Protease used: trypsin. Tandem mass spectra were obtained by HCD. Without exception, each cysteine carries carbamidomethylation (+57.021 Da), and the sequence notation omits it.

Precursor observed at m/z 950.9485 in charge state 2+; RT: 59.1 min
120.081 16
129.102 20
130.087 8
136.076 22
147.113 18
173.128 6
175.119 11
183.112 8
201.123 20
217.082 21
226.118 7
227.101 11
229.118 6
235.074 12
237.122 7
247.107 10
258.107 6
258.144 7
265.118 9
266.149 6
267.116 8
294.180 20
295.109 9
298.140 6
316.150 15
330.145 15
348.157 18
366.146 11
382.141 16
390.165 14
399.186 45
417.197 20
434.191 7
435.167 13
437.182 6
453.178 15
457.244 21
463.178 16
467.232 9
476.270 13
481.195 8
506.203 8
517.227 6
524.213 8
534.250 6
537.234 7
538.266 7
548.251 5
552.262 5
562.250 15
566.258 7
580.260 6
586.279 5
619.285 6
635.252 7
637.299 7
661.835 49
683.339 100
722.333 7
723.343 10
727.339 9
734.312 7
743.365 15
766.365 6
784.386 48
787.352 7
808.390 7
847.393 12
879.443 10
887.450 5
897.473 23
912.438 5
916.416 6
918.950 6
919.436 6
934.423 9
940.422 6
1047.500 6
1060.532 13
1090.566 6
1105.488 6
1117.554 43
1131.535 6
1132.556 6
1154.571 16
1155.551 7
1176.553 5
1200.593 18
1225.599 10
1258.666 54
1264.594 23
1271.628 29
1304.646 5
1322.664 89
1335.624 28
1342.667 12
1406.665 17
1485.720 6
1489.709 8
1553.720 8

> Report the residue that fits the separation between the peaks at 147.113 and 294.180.
The peaks are 147.067 apart, matching phenylalanine (F) with residue mass 147.068.

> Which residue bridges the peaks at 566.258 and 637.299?
Peak-to-peak difference 71.041; matches alanine (A), residue mass 71.037.

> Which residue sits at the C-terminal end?
Lysine (K).

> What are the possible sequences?
ISM[Oxidation]FAAM[Oxidation]GYITPEYFK - 99%

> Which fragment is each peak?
{"imm. F": 120.081, "y1-H2O": 129.102, "y1-NH3": 130.087, "imm. Y": 136.076, "y1": 147.113, "a2": 173.128, "b2-H2O": 183.112, "b2": 201.123, "y2": 294.180, "b3-H2O": 330.145, "b3": 348.157, "internal M[Oxidation]FA": 366.146, "internal SM[Oxidation]F": 382.141, "internal PEY": 390.165, "internal M[Oxidation]FAA": 437.182, "internal SM[Oxidation]FA": 453.178, "y3": 457.244, "internal PEYF": 537.234, "a5": 538.266, "b5-H2O": 548.251, "b5": 566.258, "y4": 586.279, "b6-H2O": 619.285, "b6": 637.299, "y5": 683.339, "y6": 784.386, "y7": 897.473, "prec-CH4SO(2+)": 918.950, "b9-CH4SO": 940.422, "y8": 1060.532, "y9": 1117.554, "y10-CH4SO": 1200.593, "y10": 1264.594, "y11-CH4SO": 1271.628, "y11": 1335.624, "y12-CH4SO": 1342.667, "y12": 1406.665, "y13": 1553.720}

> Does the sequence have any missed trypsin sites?
No.

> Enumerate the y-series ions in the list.
y1, y2, y3, y4, y5, y6, y7, y8, y9, y10, y11, y12 and y13.

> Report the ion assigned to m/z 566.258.
The signal at m/z 566.258 corresponds to b5, namely the first 5 residues (ISMFA), charge 1+.